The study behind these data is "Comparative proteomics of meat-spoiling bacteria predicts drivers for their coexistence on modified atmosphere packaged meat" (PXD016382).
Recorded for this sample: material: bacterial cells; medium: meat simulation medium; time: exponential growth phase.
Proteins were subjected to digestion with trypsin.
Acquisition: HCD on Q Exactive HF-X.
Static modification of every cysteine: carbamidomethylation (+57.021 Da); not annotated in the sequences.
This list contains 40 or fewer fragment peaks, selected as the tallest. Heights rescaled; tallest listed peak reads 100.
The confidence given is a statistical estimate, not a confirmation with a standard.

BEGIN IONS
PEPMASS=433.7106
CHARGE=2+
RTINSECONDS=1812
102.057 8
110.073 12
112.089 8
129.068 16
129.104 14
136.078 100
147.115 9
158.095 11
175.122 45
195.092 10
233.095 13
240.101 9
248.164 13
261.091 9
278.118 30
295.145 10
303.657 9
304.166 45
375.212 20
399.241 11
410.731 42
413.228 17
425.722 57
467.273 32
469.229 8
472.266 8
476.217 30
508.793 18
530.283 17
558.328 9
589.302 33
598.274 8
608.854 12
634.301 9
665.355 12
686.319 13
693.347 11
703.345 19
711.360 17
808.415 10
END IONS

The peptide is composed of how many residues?
Residue count: 7.

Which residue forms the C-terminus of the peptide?
R, arginine.

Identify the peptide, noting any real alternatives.
YNIGDER
Estimated confidence: firm
Other contenders: none

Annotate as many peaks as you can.
Imm-E 102.057
Imm-R-NH3 112.089
Imm-Y 136.078
y1-NH3 158.095
y1 175.122
b2-NH3 261.091
b2 278.118
y2 304.166
y4 476.217
y5 589.302
y6-NH3 686.319
y6 703.345